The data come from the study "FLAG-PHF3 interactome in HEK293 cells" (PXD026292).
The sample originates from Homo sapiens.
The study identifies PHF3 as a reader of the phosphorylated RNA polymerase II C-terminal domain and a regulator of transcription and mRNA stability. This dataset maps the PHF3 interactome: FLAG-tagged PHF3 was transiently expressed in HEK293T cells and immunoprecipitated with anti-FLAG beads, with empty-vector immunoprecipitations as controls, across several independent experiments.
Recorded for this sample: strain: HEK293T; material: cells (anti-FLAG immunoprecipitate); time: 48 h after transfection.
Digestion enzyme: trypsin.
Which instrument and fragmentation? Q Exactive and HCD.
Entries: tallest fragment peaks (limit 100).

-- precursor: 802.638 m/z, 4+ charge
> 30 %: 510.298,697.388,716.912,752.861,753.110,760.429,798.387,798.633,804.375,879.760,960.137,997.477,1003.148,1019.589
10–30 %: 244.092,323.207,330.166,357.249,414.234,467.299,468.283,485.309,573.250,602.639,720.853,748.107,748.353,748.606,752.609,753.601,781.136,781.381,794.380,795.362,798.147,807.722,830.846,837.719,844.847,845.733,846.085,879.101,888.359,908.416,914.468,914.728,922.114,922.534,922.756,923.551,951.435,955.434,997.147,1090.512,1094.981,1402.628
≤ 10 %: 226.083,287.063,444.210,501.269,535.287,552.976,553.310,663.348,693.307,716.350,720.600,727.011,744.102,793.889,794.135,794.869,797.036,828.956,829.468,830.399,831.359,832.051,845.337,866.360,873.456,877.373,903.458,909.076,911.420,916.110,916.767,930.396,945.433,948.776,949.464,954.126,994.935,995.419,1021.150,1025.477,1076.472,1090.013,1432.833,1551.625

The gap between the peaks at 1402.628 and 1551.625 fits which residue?
For a gap of 148.997, the match is cysteine (C) with methylthio (MMTS) blocking, with residue mass 148.997.

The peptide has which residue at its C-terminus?
K, that is, lysine.

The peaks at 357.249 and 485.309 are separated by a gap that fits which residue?
The interval measures 128.060 and matches glutamine (Q), residue mass 128.059.

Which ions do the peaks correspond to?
{"357.249": "y3 +PLK", "485.309": "y4 +Q", "697.388": "y6 +PD", "922.534": "y8 +PK", "1019.589": "y9 +P", "510.298": "y9++", "1432.833": "y13", "716.912": "y13++", "760.429": "y14++ +S", "828.956": "y15++ +H", "552.976": "y15+++", "903.458": "y16++ +C(+45.99)", "602.639": "y16+++", "1090.013": "y19++ +EED", "727.011": "y19+++", "807.722": "y21+++ +NK", "879.101": "y23+++ +TL", "922.114": "y24+++ +E", "960.137": "y25+++ +N", "1003.148": "y26+++ +E", "752.609": "y26++++", "330.166": "b3 +SLE", "444.210": "b4 +N", "573.250": "b5 +E", "1402.628": "b12", "1551.625": "b13 +C(+45.99)", "844.847": "b14++ +H", "888.359": "b15++ +S", "1094.981": "b19++", "837.719": "b22+++ +PPK", "908.416": "b24+++ +PD", "1021.150": "b27+++ +QPL", "467.299": "y4-H2O", "468.283": "y4-NH3", "693.307": "b12-NH3++", "798.387": "prec-NH3++++", "226.083": "int. EN-H2O", "244.092": "int. EN", "287.063": "int. C(+45.99)H", "323.207": "int. KPP", "414.234": "int. PTSK", "535.287": "int. PPKPD", "663.348": "int. PPKPDQ", "553.310": "y15+++ isotope", "752.861": "y26++++ isotope", "753.110": "y26++++ 2nd isotope", "798.633": "prec-NH3++++ isotope", "1090.512": "y19++ isotope"}

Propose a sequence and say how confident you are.
SLENETLNKEEDC(+45.99)HSPTSKPPKPDQPLK
Assignment confidence: confident